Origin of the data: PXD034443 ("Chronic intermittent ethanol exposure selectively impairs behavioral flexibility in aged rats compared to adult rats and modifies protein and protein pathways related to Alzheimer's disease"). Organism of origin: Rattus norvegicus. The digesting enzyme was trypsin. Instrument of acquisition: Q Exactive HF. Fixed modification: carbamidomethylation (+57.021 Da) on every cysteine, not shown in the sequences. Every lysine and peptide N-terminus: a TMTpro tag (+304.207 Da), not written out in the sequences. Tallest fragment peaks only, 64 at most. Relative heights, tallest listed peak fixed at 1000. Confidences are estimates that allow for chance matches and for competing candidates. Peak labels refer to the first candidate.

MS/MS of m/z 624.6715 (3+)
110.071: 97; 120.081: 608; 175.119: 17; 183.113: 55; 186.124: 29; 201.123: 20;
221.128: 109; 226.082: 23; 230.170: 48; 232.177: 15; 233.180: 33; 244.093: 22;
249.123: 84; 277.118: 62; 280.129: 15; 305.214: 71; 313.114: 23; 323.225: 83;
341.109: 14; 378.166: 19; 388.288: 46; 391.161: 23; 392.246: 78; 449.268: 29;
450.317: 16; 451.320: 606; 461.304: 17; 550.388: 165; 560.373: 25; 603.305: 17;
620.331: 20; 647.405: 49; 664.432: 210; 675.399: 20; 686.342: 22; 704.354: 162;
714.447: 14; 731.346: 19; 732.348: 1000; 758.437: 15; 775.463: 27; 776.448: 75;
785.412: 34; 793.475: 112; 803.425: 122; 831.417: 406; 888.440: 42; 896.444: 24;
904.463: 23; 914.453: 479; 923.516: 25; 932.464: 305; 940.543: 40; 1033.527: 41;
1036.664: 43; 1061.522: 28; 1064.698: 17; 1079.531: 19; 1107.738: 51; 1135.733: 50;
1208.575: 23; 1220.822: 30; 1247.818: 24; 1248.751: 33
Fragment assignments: y1 (451.320); y2 (550.388); y3 (664.432); y4 (793.475); y5 (940.543); b1 (392.246); b2 (449.268); b4 (603.305); b5 (732.348); b6 (831.417); b7 (932.464); b8 (1079.531); b9 (1208.575); y3-NH3 (647.405); y4-H2O (775.463); y4-NH3 (776.448); y5-NH3 (923.516); b7-H2O (914.453); b8-H2O (1061.522); a5 (704.354); a6 (803.425); a7 (904.463); internal-VT-H2O (183.113); internal-VT (201.123); internal-TF-CO (221.128); internal-EN-H2O (226.082); internal-EN (244.093); internal-TF (249.123); internal-FE (277.118); internal-GN(-17.03)GE (341.109); internal-TFE (378.166); internal-FEN (391.161); imm F (120.081); tag ion (305.214)
Top hit: SGN(-17.03)GEVTFENVK, 0.65
Observed mass: 1870.993 Da